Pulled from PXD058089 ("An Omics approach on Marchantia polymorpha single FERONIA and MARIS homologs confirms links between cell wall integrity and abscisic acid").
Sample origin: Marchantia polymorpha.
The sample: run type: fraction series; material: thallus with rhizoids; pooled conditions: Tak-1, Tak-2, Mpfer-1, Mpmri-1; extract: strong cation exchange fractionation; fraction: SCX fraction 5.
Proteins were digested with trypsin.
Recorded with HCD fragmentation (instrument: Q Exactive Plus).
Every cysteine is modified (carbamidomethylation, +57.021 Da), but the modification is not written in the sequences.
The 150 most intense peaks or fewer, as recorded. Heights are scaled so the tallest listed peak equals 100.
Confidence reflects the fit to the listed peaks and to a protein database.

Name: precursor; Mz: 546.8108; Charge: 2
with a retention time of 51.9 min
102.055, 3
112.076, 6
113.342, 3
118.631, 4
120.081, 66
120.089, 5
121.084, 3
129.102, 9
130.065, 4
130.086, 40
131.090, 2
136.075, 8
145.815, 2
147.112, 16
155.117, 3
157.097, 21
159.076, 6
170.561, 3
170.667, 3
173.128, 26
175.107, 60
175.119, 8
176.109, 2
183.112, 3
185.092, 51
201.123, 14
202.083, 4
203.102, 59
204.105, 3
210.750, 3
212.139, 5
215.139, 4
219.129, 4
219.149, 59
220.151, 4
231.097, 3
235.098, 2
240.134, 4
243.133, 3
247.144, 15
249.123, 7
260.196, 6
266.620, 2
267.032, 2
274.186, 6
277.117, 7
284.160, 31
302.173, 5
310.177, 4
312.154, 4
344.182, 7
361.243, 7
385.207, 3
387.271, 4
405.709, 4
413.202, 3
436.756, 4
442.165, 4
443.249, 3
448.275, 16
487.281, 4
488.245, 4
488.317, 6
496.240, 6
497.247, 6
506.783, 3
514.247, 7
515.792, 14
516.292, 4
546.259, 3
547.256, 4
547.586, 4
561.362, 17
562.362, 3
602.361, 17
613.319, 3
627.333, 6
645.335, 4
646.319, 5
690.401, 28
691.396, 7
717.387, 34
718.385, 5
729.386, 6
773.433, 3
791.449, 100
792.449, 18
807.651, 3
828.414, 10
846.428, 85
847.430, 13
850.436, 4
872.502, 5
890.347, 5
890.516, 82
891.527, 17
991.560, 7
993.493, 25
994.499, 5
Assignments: 147.112 y1, 260.196 y2, 361.243 y3, 448.275 y4, 561.362 y5, 690.401 y6, 791.449 y7, 890.516 y8, 991.560 y9, 203.102 b2, 302.173 b3, 129.102 y1-H2O, 130.086 y1-NH3, 773.433 y7-H2O, 872.502 y8-H2O, 436.756 y8-H2O^2, 487.281 y9-H2O^2, 185.092 b2-H2O, 284.160 b3-H2O, 385.207 b4-H2O, 514.247 b5-H2O, 627.333 b6-H2O, 175.107 a2, 173.128 internal TV-CO, 183.112 internal TV-H2O, 201.123 internal TV, 215.139 internal TI, 231.097 internal TE, 243.133 internal EL, 344.182 internal TEL, 443.249 internal VTEL, 102.055 imm. E, 131.090 y1-NH3 M+1, 176.109 a2 M+1, 204.105 b2 M+1, 562.362 y5 M+1, 792.449 y7 M+1, 891.527 y8 M+1
Leading candidate: TTVTELSTIK
Estimated confidence: 0.99
Chemical formula: C47H85N11O18 | Monoisotopic mass: 1091.6074 Da | Mass error: -0.3 ppm | Explained intensity: 54% | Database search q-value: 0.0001 | Order taken from the database: none
Apparently also in the isolation window: VFEDNTLVR (2+), giving 175.119 y1, 247.144 b2, 274.186 y2, 387.271 y3, 488.317 y4, 602.361 y5, 717.387 y6, 846.428 y7, 993.493 y8